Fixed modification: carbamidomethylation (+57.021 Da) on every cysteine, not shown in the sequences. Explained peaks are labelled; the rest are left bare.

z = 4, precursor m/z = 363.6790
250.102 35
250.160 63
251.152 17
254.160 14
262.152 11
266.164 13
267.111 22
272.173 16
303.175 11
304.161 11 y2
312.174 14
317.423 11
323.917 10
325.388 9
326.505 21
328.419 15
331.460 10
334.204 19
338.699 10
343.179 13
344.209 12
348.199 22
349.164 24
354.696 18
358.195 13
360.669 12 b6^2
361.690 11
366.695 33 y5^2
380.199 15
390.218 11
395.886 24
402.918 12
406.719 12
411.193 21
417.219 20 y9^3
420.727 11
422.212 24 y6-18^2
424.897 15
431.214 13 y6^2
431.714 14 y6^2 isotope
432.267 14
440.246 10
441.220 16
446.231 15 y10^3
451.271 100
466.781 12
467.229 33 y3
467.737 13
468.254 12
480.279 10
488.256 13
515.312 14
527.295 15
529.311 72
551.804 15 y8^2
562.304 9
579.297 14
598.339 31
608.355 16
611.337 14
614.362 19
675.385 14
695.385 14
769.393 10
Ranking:
1) DSM(+15.99)KLEHKYER (0.90)
Mods: oxidation on M3 | Chemical formula: C61H98N18O21S | Theoretical neutral mass: 1450.6875 Da | Precursor error: -0.4 ppm | Share of listed intensity explained: 16% | Order not fixed by the main ion series: K4-L5, H7-K8, E10-R11

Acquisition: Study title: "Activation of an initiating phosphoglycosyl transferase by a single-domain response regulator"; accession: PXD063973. Biological source: Myxococcus xanthus DK 1622. Sample details: strain: DK1622 background; material: cells. The protease used was trypsin. Tandem mass spectra were obtained on Orbitrap Exploris 480 by means of HCD fragmentation.